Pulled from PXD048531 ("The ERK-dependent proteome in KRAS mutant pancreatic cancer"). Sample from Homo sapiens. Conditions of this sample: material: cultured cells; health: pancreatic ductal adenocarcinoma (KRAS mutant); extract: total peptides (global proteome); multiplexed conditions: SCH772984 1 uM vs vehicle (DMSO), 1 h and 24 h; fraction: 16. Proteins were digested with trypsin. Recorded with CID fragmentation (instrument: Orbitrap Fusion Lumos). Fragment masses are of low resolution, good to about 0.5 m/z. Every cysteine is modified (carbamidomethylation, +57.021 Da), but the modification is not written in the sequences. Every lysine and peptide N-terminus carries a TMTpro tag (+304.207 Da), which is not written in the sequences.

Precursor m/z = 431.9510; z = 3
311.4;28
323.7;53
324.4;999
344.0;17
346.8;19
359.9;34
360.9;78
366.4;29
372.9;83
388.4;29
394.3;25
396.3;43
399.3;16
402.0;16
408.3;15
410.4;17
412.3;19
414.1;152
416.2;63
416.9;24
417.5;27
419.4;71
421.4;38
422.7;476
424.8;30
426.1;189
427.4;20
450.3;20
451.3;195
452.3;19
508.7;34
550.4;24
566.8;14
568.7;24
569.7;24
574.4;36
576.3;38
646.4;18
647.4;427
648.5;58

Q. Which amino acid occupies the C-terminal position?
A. K = lysine.

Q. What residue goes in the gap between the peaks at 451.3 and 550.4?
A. Measured gap 99.1 versus residue mass 99.1: a match to valine (V).

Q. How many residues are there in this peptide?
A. 7 amino acid residues.

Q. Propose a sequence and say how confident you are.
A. ASLAPVK
Match confidence: highly likely, 85%
Other candidates: LSAAPVK, less likely, 5%
The evidence is split between these peptides.

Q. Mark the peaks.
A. 324.4 b4(2+) | 359.9 y4(2+) | 372.9 b5(2+) | 422.7 b6(2+) | 426.1 prec-H2O(3+) | 451.3 y1 | 452.3 y1 iso1 | 550.4 y2 | 576.3 b3 | 647.4 y3 or b4

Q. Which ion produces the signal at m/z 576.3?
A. The ion at m/z 576.3 is b3, corresponding to the first 3 residues (ASL), charge 1+.

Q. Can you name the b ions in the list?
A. b3, b4, b5 and b6.

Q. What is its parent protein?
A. LisH domain-containing protein ARMC9 (ARMC9, Q7Z3E5), residues 300 to 306.

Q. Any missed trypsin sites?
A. None were missed.